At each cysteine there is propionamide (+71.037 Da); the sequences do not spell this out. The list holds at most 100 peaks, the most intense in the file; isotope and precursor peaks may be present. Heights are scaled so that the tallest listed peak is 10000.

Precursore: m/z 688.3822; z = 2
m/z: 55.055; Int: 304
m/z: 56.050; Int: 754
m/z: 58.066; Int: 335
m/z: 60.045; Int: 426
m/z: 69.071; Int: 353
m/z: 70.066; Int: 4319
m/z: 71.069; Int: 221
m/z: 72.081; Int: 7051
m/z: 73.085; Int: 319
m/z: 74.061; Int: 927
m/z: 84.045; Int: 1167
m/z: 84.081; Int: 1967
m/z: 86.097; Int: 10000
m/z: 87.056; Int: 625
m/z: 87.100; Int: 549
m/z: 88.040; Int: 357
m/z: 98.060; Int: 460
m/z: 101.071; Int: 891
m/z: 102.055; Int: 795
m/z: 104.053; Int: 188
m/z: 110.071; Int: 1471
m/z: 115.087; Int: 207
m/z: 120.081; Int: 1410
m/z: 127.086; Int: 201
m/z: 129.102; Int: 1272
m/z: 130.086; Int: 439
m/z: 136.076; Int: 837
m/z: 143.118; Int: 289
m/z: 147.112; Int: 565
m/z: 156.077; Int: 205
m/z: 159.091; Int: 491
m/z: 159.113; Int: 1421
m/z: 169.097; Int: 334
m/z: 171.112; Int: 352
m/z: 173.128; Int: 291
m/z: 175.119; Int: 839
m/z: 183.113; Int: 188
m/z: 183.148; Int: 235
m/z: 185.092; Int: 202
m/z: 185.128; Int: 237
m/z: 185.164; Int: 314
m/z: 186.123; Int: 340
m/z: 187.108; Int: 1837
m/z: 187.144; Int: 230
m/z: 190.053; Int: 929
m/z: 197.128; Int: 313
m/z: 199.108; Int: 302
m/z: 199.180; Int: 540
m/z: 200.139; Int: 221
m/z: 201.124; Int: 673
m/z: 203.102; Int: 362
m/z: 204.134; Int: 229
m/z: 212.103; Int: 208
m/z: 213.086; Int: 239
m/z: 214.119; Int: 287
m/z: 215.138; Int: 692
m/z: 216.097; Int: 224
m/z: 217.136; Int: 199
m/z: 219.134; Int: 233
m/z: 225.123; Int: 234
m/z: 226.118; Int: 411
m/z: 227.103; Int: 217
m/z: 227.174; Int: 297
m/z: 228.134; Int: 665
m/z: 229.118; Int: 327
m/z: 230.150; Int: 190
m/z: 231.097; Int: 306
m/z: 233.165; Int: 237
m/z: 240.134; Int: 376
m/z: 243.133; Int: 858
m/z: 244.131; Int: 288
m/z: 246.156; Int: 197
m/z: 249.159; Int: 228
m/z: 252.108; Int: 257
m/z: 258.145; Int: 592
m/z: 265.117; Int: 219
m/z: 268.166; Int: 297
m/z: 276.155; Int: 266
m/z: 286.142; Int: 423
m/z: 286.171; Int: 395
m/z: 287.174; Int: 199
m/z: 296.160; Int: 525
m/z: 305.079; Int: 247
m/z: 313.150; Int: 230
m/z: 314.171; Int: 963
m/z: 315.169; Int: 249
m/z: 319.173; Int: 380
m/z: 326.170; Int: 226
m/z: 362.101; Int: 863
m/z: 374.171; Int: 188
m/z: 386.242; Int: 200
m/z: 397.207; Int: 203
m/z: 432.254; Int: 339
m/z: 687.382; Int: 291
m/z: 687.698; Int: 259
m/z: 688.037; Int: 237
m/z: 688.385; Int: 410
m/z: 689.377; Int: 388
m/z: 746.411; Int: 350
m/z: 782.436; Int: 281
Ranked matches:
1. SVVSGSINTVLGSR, probability 90%
Error: +2.3 ppm | Intensity explained: 42% | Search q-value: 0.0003 | Taxon: Homo sapiens | Residues whose order the peaks leave open: S1-V2, V3-I7, N8-V10, G12-S13
Annotation:
y1 175.119
y3 319.173
y4 432.254
y7 746.411
b2 187.108
b2-18 169.097
b3-18 268.166
a1 60.045
a2 159.113
precursor^2 688.385
internal VSG-18 226.118
internal GSI-18 240.134
internal VSG 244.131
internal GSI 258.145
immonium V 72.081
immonium T 74.061
immonium L/I 86.097
immonium N 87.056
immonium V M+1 73.085
immonium L/I M+1 87.100

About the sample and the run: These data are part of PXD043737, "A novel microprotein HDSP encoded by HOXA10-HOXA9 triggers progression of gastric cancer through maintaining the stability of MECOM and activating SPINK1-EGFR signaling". Taxonomy: Homo sapiens. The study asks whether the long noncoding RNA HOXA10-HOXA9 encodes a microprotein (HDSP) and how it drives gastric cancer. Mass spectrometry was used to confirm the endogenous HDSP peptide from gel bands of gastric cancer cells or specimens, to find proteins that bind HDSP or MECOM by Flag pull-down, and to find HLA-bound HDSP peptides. Proteins were cut into peptides with trypsin. Instrument used: Q Exactive HF. Fragmentation used: HCD.